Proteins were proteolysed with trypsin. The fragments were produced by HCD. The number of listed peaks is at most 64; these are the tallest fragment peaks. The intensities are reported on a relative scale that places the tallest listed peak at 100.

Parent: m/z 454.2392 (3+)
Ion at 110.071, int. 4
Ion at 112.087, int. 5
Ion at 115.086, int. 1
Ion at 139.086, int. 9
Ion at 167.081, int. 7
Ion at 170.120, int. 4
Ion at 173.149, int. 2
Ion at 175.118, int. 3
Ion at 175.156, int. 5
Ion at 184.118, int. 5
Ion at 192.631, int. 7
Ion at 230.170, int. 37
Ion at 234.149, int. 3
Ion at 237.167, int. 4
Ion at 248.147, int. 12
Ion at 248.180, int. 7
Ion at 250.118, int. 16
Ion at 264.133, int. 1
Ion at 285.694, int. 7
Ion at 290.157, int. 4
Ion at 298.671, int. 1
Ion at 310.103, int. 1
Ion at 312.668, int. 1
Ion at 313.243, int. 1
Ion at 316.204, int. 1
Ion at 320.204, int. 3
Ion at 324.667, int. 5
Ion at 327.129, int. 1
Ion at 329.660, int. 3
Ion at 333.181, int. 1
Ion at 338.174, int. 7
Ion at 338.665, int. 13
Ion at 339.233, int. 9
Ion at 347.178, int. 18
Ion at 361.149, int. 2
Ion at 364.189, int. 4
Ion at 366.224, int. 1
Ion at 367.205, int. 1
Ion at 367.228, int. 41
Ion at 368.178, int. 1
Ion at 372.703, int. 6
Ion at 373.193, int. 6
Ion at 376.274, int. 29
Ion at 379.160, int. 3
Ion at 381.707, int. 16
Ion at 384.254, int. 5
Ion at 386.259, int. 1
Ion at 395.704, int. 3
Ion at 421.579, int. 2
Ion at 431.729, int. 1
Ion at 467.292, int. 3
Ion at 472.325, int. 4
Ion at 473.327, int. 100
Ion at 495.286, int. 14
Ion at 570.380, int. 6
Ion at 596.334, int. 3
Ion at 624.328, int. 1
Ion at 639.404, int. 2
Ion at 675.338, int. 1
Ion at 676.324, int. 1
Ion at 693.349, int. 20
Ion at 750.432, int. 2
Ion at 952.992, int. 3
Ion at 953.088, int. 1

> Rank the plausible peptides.
(+229.16)-HQES(+79.97)PPK(+229.16) - 99%

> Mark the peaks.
{"y1": 376.27, "y2": 473.33, "y2++": 237.17, "y3": 570.38, "y3++": 285.69, "b1": 367.23, "b1++": 184.12, "b2": 495.29, "b2++": 248.15, "b3": 624.33, "b3++": 312.67, "y4-H3PO4": 639.40, "y4-H3PO4++": 320.20, "b4-H3PO4": 693.35, "b4-H3PO4++": 347.18, "b5-H3PO4++": 395.70, "a1": 339.23, "a2": 467.29, "a3": 596.33, "parent-H3PO4+++": 421.58, "Imm-H": 110.07, "whole tag": 230.17}

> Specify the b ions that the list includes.
b1, b2 and b3.

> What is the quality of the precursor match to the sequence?
Compared with the calculated m/z (454.2391), the error amounts to +0.3 ppm.